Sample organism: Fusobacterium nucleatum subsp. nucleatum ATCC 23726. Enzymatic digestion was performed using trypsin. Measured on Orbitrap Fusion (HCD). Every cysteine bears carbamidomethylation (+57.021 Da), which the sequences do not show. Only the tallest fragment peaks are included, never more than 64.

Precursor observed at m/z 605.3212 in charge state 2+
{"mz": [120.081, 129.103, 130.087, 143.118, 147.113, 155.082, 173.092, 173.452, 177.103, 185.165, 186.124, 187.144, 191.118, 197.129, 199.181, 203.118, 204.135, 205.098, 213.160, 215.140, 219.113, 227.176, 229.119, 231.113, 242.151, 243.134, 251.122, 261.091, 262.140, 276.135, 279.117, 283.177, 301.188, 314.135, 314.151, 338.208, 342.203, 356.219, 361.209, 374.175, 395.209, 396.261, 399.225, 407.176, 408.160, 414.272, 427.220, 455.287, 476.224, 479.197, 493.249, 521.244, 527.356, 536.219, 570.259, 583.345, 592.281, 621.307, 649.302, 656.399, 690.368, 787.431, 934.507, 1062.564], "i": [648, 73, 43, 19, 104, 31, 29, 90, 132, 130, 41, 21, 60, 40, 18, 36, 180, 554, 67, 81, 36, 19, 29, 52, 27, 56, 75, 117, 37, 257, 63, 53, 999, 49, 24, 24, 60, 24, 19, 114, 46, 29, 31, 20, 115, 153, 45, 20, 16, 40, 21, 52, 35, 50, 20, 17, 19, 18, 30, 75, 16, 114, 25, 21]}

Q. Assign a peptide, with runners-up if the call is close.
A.
  FGAFMEILPGK (prob. 99%)

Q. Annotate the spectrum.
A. {"y1": 147.113, "y2": 204.135, "y3": 301.188, "y4": 414.272, "y5": 527.356, "y6": 656.399, "y8": 934.507, "y10": 1062.564, "b2": 205.098, "b3": 276.135, "y1-H2O": 129.103, "y1-NH3": 130.087, "y2-H2O": 186.124, "y3-H2O": 283.177, "y4-H2O": 396.261, "a2": 177.103, "int(PG)": 155.082, "int(AF-CO)": 191.118, "int(IL-CO)": 199.181, "int(EI-CO)": 215.140, "int(AF)": 219.113, "int(IL)": 227.176, "int(EI)": 243.134, "int(FM-CO)": 251.122, "int(ME)": 261.091, "int(FM)": 279.117, "int(EIL-H2O)": 338.208, "int(EIL)": 356.219, "int(MEI)": 374.175, "int(GAFM)": 407.176, "int(FME)": 408.160, "int(AFME)": 479.197, "int(FMEI)": 521.244, "F immonium": 120.081}

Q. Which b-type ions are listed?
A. b2 and b3.

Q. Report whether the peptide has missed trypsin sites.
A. No site was missed.